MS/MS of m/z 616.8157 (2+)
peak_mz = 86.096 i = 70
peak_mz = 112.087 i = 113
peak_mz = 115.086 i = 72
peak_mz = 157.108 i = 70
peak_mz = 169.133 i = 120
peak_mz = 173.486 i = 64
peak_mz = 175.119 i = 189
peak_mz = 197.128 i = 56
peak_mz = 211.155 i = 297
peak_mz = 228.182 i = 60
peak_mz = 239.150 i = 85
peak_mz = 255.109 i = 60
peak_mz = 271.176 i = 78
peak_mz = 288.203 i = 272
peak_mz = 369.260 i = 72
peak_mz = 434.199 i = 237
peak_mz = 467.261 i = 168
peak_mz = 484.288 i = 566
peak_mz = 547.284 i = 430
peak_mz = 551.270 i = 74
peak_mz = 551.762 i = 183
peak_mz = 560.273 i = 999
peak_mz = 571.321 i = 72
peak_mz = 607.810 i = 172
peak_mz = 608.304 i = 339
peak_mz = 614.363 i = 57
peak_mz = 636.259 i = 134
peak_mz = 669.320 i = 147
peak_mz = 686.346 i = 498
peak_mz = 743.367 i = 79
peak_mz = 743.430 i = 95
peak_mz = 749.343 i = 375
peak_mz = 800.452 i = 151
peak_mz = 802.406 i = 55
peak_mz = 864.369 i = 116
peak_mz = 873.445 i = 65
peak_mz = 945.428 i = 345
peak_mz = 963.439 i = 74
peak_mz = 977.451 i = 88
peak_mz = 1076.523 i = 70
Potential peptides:
- RVLDSDGSDRL (99%)
PTMs: none; Precursor error: +0.9 ppm; Intensity explained: 59%; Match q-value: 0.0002; Protein: BAR/IMD domain-containing adapter protein 2 (BAIAP2, Q9UQB8); Taxon: Homo sapiens; Neutral mass: 1231.617 Da; Stretches of unproven order: S8-D9
Peak annotations: 484.288 (b4); 686.346 (b6); 547.284 (y5); 749.343 (y7); 945.428 (b9); 608.304 (parent-17^2+); 288.203 (y2); 607.810 (parent-18^2+); 467.261 (b4-17); 669.320 (b6-17); 864.369 (y8); 112.087 (immonium R-17); 977.451 (y9); 239.150 (b2-17); 743.367 (b7); 271.176 (y2-17); 551.270 (b10^2+); 369.260 (b3); 571.321 (b5); 86.096 (immonium L/I); 1076.523 (y10); 228.182 (a2)

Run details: Source organism: Homo sapiens. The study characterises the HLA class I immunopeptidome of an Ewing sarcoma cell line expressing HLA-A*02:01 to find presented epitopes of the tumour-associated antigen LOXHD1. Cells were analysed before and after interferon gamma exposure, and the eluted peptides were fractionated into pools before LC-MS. Conditions of this sample: run type: fraction series; strain: SK-N-MC expressing HLA-A*02:01; material: cells; health: Ewing sarcoma; treatment: interferon gamma; dose: 100 IU/mL; time: 24 h; extract: HLA class I peptides (bb7.2 immunoprecipitation); fraction: 3. No protease step here; the peptides were measured undigested. For these measurements the instrument was Orbitrap Fusion and fragmentation was done by HCD.